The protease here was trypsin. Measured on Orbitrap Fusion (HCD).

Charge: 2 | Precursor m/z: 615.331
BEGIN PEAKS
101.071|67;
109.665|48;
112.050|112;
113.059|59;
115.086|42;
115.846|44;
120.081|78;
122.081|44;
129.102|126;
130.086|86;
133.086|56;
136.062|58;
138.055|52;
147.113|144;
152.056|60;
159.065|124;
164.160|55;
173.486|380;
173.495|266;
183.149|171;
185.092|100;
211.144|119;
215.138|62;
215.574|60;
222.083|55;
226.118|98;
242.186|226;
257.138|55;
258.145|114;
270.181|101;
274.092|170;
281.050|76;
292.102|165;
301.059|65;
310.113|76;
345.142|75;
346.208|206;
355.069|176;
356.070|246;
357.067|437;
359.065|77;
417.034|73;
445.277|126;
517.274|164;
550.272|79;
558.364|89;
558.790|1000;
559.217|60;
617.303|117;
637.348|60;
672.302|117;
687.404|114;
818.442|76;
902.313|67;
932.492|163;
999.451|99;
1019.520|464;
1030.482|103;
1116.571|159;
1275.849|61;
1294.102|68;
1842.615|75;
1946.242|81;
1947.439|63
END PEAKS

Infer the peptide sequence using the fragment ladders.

Neutral precursor mass: 1228.647 Da, from m/z 615.331 at charge 2+.

y ions: C-terminus first, starting mass water plus a proton (19.018):
y1 147.113: +128.095 = K
y3 346.208: +199.095 = a gap that may be A + Q (this step gives no order)
y4 445.277: +99.069 = V
y5 558.364: +113.087 = L/I
y6 687.404: +129.040 = E
y7 818.442: +131.038 = M
y8 932.492: +114.050 = N
y9 1019.520: +87.028 = S
y10 1116.571: +97.051 = P
From the last y ion up to MH+: 113.08 = L/I

b series, read from the N-terminus, beginning at a proton (1.007):
b2 211.144: +210.137 = a gap that may be L/I + P (this step gives no order)
b? 672.302: +461.158 = a gap (residues unknown)

Together the steps give LPSNMELV[gap 199.095]K, with each open stretch written as its mass. Any L could be I.

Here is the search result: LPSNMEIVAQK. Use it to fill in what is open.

AQ weighs 199.096, for the gap of 199.095.
Calculated mass 1228.649 Da; observed 1228.647 Da.

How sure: very high
Peaks accounted for:
147.113,y1 +K
346.208,y3 +AQ
445.277,y4 +V
558.364,y5 +I
687.404,y6 +E
818.442,y7 +M
932.492,y8 +N
1019.520,y9 +S
1116.571,y10 +P
558.790,y10++
211.144,b2 +LP
672.302,b6
129.102,y1-H2O
130.086,y1-NH3
258.145,y2-NH3
550.272,y10-NH3++
183.149,a2
270.181,a3
185.092,PS internal
559.217,PSNME internal
101.071,immonium Q